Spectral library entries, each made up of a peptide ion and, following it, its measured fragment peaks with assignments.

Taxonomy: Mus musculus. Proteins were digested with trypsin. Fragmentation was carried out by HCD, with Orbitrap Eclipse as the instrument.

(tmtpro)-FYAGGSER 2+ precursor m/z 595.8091
110.07 6
112.09 5 imm(R-NH3)
115.09 6
116.07 8
120.08 9 imm(F)
136.08 14 imm(Y)
148.78 7
148.79 9
148.80 5
158.09 18 y1-NH3
175.12 71 y1
181.60 9
217.08 7
226.12 5
230.17 17
233.18 6
235.11 5
269.12 9
287.13 6 y2-NH3
304.16 5 y2
305.21 16 intact tag
313.11 7
323.22 5
343.69 5
374.17 7 y3-NH3
384.15 6
391.19 5 y3
424.29 14 a1
431.19 8 y4-NH3
434.26 6
448.21 7 y4
451.32 12
452.28 31 b1
470.20 5
486.24 8
488.21 12 y5-NH3
496.25 6
505.24 11 y5
505.29 7
559.25 12 y6-NH3
576.27 16 y6
580.36 6
615.35 28 b2
633.35 5
686.38 16 b3
722.31 13 y7-NH3
739.34 20 y7
743.40 10 b4
800.43 13 b5
804.42 6
859.46 5 a6
886.40 8
887.46 8 b6
943.43 7
958.44 6
961.45 13
1012.45 20
1015.46 10
1016.46 12
1018.47 20
1029.47 66
1030.47 87
1033.49 64
1035.49 100
Est. probability: 0.99

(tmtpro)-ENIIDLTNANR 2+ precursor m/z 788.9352
120.08 2
138.05 3
158.09 7 y1-NH3
175.12 27 y1
181.59 3
181.60 9
186.09 4 int(NA)
200.14 4 int(NI-CO)
228.13 4 int(NI)
229.12 4 int(ID)
230.17 8
233.18 5
255.11 4
272.14 9 y2-NH3
289.16 4 y2
304.16 3
305.21 7 intact tag
312.16 3 int(DLT-H2O)
326.15 3
330.17 3 int(DLT)
343.17 4 y3-NH3
360.20 7 y3
406.26 6 a1
420.24 3
434.26 16 b1
440.19 4
451.32 4
456.25 3 int(NIID)
457.22 9 y4-NH3
468.28 3
474.24 7 y4
515.25 3
548.30 23 b2
575.29 6 y5
633.39 11 a3
644.35 7
661.38 24 b3
670.36 5 y6-H2O
671.35 7 y6-NH3
688.37 100 y6
729.36 3
774.47 7 b4
780.42 4 prec-NH3 2+
786.37 7 y7-NH3
803.40 12 y7
889.49 28 b5
916.48 11 y8
1002.58 3 b6
1029.57 6 y9
1126.58 5 y10-NH3
1143.61 17 y10
1272.65 4
1344.68 5
1347.70 3
1372.70 3
1398.70 18
1401.71 3
1402.72 4
1403.72 14
1415.72 35
1416.72 57
1418.73 7
1419.73 11
1420.74 35
Est. probability: 0.99

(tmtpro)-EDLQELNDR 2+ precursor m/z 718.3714
110.07 9
116.07 9
136.08 5
148.77 6
148.78 12
148.79 21
148.79 26
148.80 14
148.81 9
148.82 6
158.09 9 y1-NH3
175.12 100 y1
181.59 12
181.60 26
198.08 7
230.08 5
230.17 32
233.18 10
258.11 6
273.12 10 y2-NH3
290.15 7 y2
305.21 25 intact tag
311.16 9
323.23 12
357.18 6 int(DLQ)
370.14 6
371.19 8 int(LQE)
376.25 5
387.16 14 y3-NH3
388.29 5
406.26 10 a1
419.26 11
433.27 5
434.26 12 b1
451.32 30
489.29 6
517.27 32 y4
549.28 44 b2
617.34 12
618.35 57
619.37 6
646.31 9 y5
662.37 15 b3
687.38 6
690.41 6
696.38 33
709.86 5 prec-NH3 2+
774.37 9 y6
790.43 16 b4
887.46 75 y7
919.47 21 b5
985.45 7 y8-NH3
1002.48 11 y8
1203.56 5
1206.56 9
1257.57 14
1260.59 6
1261.59 15
1263.59 16
1274.60 33
1275.60 43
1278.61 40
1279.61 40
1280.61 64
Est. probability: 0.99

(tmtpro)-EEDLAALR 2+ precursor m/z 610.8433
110.07 10
141.10 6
156.11 5
158.09 11 y1-NH3
167.06 6
175.12 66 y1
181.60 18
185.13 6
230.17 17
239.09 15
240.10 5
256.17 8 int(LAA)
271.18 10 y2-NH3
285.01 6
288.20 7 y2
299.06 13
303.02 7
305.21 14 intact tag
323.22 6
342.21 9 y3-NH3
355.07 22
356.07 28
373.08 8
374.08 13
376.25 8
419.99 8
430.28 7 y4
433.27 6
434.26 8 b1
440.28 9
448.25 7
451.32 31
468.28 34
490.29 61
543.36 100 y5
580.36 6
581.36 24
637.38 12
658.39 14 y6
660.33 9
678.33 55 b3
700.43 6
709.42 12
724.41 19
787.43 18 y7
791.41 22 b4
795.45 5
824.45 18
845.41 12
862.45 25 b5
933.48 26 b6
938.49 18
991.51 9
1017.46 10
1042.52 15
1045.53 9
1047.53 11
1048.54 17
1059.54 48
1060.54 66
1063.55 41
1064.55 46
1065.56 67
1089.54 5
Est. probability: 0.99

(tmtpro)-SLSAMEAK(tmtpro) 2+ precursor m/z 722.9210
110.07 17
120.08 15
136.08 17
175.12 34
181.60 49
230.17 65
232.18 16
233.18 19
248.19 9
305.21 68 intact tag
323.23 10
362.24 10
364.25 15 a1
388.29 19
392.25 61 b1
418.30 9
420.24 20
436.23 17
436.25 9
451.32 100 y1
461.23 10
477.34 19 a2
487.32 11 b2-H2O
505.33 34 b2
522.36 56 y2
523.29 10
565.27 37
574.35 11 b3-H2O
592.36 43 b3
614.38 22
617.39 10
623.38 21
635.40 11 a4
651.40 26 y3
662.33 16
663.40 53 b4
676.30 13
680.30 9
766.44 9 a5
782.44 23 y4
794.44 39 b5
853.48 15 y5
880.44 9
890.43 9
897.52 13
923.48 65 b6
940.51 27 y6
994.52 26 b7
1009.46 10
1053.59 16 y7
1133.53 10
1140.62 18
1215.67 14
1266.68 11
1270.70 9
1283.57 11
1283.69 47
1284.57 21
1284.69 73
1286.58 9
1287.58 18
1287.71 54
1289.59 17
1289.71 69
Est. probability: 0.99